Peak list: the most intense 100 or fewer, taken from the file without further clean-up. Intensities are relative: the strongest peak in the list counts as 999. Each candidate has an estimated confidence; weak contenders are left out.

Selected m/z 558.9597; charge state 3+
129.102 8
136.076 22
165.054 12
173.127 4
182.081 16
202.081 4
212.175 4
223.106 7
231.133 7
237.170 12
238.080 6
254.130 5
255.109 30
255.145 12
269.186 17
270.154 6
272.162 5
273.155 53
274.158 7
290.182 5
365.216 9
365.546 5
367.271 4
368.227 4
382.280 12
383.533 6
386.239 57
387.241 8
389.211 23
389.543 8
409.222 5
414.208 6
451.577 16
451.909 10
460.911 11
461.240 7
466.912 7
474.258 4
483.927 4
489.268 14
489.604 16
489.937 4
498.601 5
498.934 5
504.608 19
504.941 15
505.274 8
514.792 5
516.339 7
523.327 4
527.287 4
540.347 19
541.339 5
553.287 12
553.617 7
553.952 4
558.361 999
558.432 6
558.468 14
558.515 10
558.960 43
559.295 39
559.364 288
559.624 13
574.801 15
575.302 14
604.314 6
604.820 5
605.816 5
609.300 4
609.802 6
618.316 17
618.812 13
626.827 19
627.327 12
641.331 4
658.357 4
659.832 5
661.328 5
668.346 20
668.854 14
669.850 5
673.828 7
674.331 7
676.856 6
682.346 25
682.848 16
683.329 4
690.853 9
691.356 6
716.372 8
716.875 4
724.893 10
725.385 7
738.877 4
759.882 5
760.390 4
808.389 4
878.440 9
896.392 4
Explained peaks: 136.076 [imm. Y], 182.081 [y1], 255.145 [b4-18^2+], 414.208 [b3], 527.287 [b4], 553.287 [precursor-17^3+], 553.617 [precursor-17^3+ isotope], 553.952 [precursor-17^3+ 2nd isotope], 558.960 [precursor^3+], 559.295 [precursor^3+ isotope], 559.624 [precursor^3+ 2nd isotope], 574.801 [y9^2+], 575.302 [y9^2+ isotope], 618.316 [b10-17^2+], 618.812 [b10-17^2+ isotope], 626.827 [b10^2+], 627.327 [b10^2+ isotope], 641.331 [b5], 682.346 [b11-17^2+], 682.848 [b11-17^2+ isotope], 690.853 [b11^2+], 691.356 [b11^2+ isotope], 738.877 [b12-17^2+], 759.882 [y12^2+], 760.390 [y12^2+ isotope], 878.440 [y7]
Interpretation: REQLNRPRDSQLY
Confidence: 99%
Other contenders: none found
PTMs: none
Molecular formula: C70H115N25O23
Monoisotopic mass: 1673.8598 Da
Cleavages seen: 8 of 12
Residues the ladder does not order: E2-Q3, P7-S10

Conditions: Source organism: Homo sapiens. Recorded for this sample: material: peripheral blood mononuclear cells; clinical group: acute myeloid leukemia; extract: HLA-bound peptides (immunoprecipitation). No protease was added before measurement. Note that fragmentation was by HCD.